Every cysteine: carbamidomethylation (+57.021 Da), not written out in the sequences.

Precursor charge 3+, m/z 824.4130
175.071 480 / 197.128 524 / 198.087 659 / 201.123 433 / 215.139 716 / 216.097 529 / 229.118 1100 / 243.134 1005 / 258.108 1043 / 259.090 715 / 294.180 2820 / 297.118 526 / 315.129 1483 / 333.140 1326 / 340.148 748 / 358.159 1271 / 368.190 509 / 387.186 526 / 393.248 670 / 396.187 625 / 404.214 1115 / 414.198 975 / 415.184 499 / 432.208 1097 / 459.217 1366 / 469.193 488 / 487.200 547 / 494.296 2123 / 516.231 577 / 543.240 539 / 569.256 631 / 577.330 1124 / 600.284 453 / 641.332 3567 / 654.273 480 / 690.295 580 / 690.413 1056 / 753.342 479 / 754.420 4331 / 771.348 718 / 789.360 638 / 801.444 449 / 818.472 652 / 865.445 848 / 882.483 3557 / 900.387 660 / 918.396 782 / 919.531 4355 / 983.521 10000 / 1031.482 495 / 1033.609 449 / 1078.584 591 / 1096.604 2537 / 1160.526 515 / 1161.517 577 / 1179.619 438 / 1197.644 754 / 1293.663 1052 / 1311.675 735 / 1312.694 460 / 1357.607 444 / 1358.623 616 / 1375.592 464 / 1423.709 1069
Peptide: SSTGVEEVELENTLTQIM[+15.9949]TVFK (0.99)
Elemental formula: C106H175N25O40S; Error: +0.9 ppm; Explained intensity: 79%; From protein: Cullin-1 (SMACR_07196, A0A8S8ZRM1); Position in protein: 433-454; Protein's organism: Sordaria macrospora; Measured neutral mass: 2470.217 Da; Residues the ladder does not order: T3-G4, F21-K22
Fragment ions:
175.071 480 b2 / 197.128 524 y3²⁺ / 198.087 659 NT-H2O internal / 201.123 433 TV internal / 215.139 716 TL internal / 216.097 529 NT internal / 229.118 1100 VE internal / 243.134 1005 EL internal / 258.108 1043 b3-H2O / 259.090 715 EE internal / 294.180 2820 y2 / 297.118 526 n/a / 315.129 1483 b4-H2O / 333.140 1326 b4 / 340.148 748 VEE-H2O internal / 358.159 1271 VEE internal / 368.190 509 n/a / 387.186 526 TGVE internal / 393.248 670 y3 / 396.187 625 n/a / 404.214 1115 a5 / 414.198 975 b5-H2O / 415.184 499 GVEE internal / 432.208 1097 b5 / 459.217 1366 n/a / 469.193 488 n/a / 487.200 547 EEVE internal / 494.296 2123 y4 / 516.231 577 n/a / 543.240 539 b6-H2O / 569.256 631 n/a / 577.330 1124 y5-CH4SO / 600.284 453 n/a / 641.332 3567 y5 / 654.273 480 n/a / 690.295 580 b7 / 690.413 1056 y6-CH4SO / 753.342 479 n/a / 754.420 4331 y6 / 771.348 718 b8-H2O / 789.360 638 b8 / 801.444 449 n/a / 818.472 652 y7-CH4SO / 865.445 848 y7-NH3 / 882.483 3557 y7 / 900.387 660 b9-H2O / 918.396 782 b9 / 919.531 4355 n/a / 983.521 10000 y8 / 1031.482 495 b10 / 1033.609 449 n/a / 1078.584 591 y9-H2O / 1096.604 2537 y9 / 1160.526 515 b11 / 1161.517 577 n/a / 1179.619 438 n/a / 1197.644 754 y10 / 1293.663 1052 n/a / 1311.675 735 n/a / 1312.694 460 n/a / 1357.607 444 b13-H2O / 1358.623 616 n/a / 1375.592 464 n/a / 1423.709 1069 y12-NH3

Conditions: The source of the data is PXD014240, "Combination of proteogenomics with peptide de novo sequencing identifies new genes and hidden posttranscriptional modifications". Sampled organism(s): Sordaria macrospora. Sample conditions: strain: R19027 (wild type); genotype: wild type; genome: PRJNA391581; material: mycelium; time: 7 days; medium: BMM liquid medium; method: trypsin digestion, pH 8. Digestion of the proteins employed trypsin.